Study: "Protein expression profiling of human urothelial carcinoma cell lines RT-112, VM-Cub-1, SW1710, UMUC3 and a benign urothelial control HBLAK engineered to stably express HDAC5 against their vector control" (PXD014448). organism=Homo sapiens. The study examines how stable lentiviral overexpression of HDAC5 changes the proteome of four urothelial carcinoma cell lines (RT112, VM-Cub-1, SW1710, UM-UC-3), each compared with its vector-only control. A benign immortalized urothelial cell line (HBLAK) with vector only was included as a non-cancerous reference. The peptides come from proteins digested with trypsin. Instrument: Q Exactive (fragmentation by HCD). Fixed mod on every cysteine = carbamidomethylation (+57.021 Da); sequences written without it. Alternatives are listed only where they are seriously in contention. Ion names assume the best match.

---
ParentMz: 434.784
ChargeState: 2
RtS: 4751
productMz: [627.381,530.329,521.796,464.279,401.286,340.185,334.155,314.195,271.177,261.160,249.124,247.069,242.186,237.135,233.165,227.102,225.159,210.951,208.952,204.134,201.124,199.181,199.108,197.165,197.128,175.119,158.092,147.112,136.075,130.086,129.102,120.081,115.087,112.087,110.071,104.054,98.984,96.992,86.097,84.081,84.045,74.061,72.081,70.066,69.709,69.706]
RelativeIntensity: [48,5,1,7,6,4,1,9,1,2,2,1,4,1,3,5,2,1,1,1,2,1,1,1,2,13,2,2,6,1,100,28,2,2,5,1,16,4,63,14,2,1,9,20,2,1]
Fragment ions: y1 +R (175.119); y4 +IEL (530.329); y5 +P (627.381); y5++ (314.195); b2 +KL (242.186); y1-NH3 (158.092); y2-NH3 (271.177); b2-NH3 (225.159); int. PIE (340.185); Imm-P (70.066); Imm-E-H2O (84.045); Imm-K-NH3 (84.081); Imm-L/I (86.097); Imm-R-NH3 (112.087)
Best match: KLPIELR [0.80]